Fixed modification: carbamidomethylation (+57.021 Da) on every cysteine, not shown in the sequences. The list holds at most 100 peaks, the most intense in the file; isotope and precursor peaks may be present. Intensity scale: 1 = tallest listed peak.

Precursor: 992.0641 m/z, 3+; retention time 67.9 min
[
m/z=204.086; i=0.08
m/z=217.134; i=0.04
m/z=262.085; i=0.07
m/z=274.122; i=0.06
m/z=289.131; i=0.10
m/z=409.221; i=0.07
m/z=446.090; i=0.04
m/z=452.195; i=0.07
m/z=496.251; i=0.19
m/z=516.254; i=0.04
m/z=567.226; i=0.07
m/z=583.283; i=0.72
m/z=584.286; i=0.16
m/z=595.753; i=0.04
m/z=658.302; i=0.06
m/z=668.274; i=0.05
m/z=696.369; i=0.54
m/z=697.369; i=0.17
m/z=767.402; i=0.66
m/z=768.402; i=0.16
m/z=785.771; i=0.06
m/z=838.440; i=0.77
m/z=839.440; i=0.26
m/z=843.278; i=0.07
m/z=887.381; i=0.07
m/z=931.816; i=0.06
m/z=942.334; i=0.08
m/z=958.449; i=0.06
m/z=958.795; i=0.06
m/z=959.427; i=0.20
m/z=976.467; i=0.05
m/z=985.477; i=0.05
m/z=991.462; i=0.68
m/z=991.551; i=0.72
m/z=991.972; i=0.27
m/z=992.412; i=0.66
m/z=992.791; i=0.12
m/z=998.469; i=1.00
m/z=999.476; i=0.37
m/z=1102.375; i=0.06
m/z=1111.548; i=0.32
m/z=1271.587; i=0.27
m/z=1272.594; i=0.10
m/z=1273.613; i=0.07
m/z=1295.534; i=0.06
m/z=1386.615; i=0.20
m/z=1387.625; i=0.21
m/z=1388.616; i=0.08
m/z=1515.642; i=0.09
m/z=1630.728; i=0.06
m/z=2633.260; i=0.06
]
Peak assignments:
  409.221 y3
  496.251 y4
  583.283 y5
  696.369 y6
  767.402 y7
  838.440 y8
  998.469 y9
  1111.548 y10
  1271.587 y11
  1386.615 y12
  1515.642 y13
  289.131 b2
  452.195 b3
  567.226 b4
  668.274 b5
  942.334 b7
  1102.375 b8
  931.816 b14++
  785.771 b12-NH3++
  843.278 b13-NH3++
  262.085 int(TC)
  274.122 int(CL)
  584.286 y5 isotope
  697.369 y6 isotope
  768.402 y7 isotope
  839.440 y8 isotope
  999.476 y9 isotope
  1272.594 y11 isotope
  1387.625 y12 isotope
Best candidate: CKYDTCNCQNNEDCLCAALSSYAR isolated at M+1
Reliability: 0.90
Modifications: only the fixed ones
Formula: C116H181N37O45S5
Monoisotopic mass: 2972.1616 Da
Matched intensity: 66%

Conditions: Sample species: Homo sapiens. Sample conditions: material: colon mucosal biopsy (sigmoid colon); clinical group: healthy; treatment: snap frozen; time: 0 min before stabilization; method: label-free nanoLC-MS/MS, Q Exactive Plus, positive HCD. The peptides result from digestion with trypsin. Fragment ions were generated by HCD.